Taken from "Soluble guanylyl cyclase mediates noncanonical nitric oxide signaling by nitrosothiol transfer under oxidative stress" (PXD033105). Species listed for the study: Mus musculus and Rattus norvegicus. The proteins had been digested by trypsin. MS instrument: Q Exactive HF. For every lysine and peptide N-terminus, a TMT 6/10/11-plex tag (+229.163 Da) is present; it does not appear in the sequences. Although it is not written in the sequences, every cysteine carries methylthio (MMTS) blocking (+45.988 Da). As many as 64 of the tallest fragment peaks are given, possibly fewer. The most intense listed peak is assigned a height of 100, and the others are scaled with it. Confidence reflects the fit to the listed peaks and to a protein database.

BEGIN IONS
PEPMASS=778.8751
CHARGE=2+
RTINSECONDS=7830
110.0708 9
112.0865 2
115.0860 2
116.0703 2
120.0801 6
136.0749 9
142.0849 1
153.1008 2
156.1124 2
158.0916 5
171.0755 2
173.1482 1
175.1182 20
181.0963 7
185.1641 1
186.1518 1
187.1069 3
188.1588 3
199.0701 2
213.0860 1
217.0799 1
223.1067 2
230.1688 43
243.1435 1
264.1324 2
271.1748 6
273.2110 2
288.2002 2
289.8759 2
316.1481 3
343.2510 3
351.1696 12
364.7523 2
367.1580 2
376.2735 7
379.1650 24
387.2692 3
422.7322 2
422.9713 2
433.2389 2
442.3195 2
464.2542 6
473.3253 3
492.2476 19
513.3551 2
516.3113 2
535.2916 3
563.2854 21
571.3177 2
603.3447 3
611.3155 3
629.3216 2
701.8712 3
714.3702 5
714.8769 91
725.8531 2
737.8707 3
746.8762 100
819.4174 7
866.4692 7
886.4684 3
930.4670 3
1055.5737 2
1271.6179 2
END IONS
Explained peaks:
| m/z | ion |
|---|---|
| 746.8762 | parent-CH4SO++ |
| 230.1688 | whole tag |
| 379.1650 | b1 |
| 563.2854 | b3 |
| 175.1182 | y1 |
| 492.2476 | b2 |
| 351.1696 | a1 |
| 464.2542 | a2 |
| 271.1748 | y2-NH3 |
| 158.0916 | y1-NH3 |
| 535.2916 | a3 |
| 387.2692 | y3 |
| 603.3447 | y5 |
| 316.1481 | int(SEV) |
| 930.4670 | y8-CH4SO |
| 112.0865 | R-NH3 immonium |
| 516.3113 | y4 |
| 288.2002 | y2 |
Candidate: CLAPM(+15.99)M(+15.99)SEVIR
Conf.: 99%
Modified residues: oxidation on M5 and oxidation on M6
Elemental formula: C61[13C]4H114N15[15N]O19S4
Calculated mass: 1555.7434 Da
Share of listed intensity explained: 56%
Cleavages seen: 8 of 10
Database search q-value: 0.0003
From protein: Trifunctional enzyme subunit alpha, mitochondrial (Hadha, Q64428)
Species: Rattus norvegicus
Observed mass: 1555.736 Da
Stretches of unproven order: P4-M6